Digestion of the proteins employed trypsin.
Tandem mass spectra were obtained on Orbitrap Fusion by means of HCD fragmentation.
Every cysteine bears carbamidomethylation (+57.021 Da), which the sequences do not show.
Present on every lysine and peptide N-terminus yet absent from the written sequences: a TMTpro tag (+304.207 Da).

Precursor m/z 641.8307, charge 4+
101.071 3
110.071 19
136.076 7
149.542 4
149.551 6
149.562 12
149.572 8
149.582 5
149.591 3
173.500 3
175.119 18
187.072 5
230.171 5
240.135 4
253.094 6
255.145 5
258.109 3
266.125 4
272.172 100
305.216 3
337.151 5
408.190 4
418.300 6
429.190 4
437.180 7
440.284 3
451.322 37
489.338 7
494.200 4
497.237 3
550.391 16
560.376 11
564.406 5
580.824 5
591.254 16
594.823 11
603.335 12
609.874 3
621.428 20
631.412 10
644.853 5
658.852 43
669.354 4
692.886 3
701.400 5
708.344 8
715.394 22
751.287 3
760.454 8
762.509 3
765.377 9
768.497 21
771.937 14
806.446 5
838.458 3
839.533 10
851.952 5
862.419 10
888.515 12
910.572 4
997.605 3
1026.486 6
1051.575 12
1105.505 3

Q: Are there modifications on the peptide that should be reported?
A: Nope.

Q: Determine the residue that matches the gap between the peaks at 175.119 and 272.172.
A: The match is proline (P): gap 97.053, residue mass 97.053.

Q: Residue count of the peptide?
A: The peptide is 20 residues long.

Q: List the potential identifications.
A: LAAAEQYHQILCPGPSHDPR
P(correct): 99%

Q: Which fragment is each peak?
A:
y2	272.172
b9^2+	658.852
b10^2+	715.394
imm. H	110.071
y1	175.119
PGPSHD internal	591.254
b11^2+	771.937
b7	1051.575
b6	888.515
b8^2+	594.823
b3	560.376
y8	862.419
b4	631.412
b5	760.454
y6	708.344
imm. Y	136.076
PSHD internal	437.180
b2	489.338
b1	418.300
HD internal	253.094
y2-17	255.145
b12^2+	851.952
QYH internal	429.190
HQ internal	266.125
tag ion	305.216
EQ internal	258.109
imm. Q	101.071

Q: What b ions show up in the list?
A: b1, b2, b3, b4, b5, b6, b7, b8, b9, b10, b11 and b12.

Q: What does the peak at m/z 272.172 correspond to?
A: The identity of the m/z 272.172 peak is y2: the last 2 residues (PR), charge 1+.